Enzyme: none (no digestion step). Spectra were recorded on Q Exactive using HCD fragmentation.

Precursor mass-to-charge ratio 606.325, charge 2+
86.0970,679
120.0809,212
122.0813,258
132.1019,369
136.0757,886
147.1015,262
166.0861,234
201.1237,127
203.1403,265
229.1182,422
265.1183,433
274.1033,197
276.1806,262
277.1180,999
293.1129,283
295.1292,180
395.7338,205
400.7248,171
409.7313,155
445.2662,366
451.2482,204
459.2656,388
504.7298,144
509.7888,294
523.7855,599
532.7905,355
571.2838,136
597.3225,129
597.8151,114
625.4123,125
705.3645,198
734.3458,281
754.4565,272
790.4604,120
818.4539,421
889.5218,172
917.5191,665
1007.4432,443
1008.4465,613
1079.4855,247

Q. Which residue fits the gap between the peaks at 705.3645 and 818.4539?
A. The residue matching the gap of 113.0894 is leucine or isoleucine (L/I), residue mass 113.0841.

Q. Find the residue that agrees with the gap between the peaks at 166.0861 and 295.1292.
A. gap=129.0431; residue=glutamate (E); residue mass=129.0426

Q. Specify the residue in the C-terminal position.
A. The residue is phenylalanine (F).

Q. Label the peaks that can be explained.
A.
* 166.0861 = y1
* 295.1292 = y2
* 293.1129 = b2
* 705.3645 = b5
* 818.4539 = b6
* 409.7313 = b6 2+
* 917.5191 = b7
* 459.2656 = b7 2+
* 523.7855 = b8 2+
* 277.1180 = y2-H2O
* 400.7248 = b6-H2O 2+
* 265.1183 = a2
* 790.4604 = a6
* 889.5218 = a7
* 597.3225 = prec-H2O 2+
* 597.8151 = prec-NH3 2+
* 201.1237 = VE-CO internal
* 229.1182 = VE internal
* 86.0970 = imm. L/I
* 120.0809 = imm. F
* 136.0757 = imm. Y

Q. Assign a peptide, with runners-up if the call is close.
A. YEQRKIVEF
Certainty: 99%
Other contenders: none

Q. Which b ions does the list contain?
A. b2, b5, b6, b7 and b8.

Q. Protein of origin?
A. Sodium/potassium-transporting ATPase subunit alpha-1 (ATP1A1, P05023), residues 908 to 916.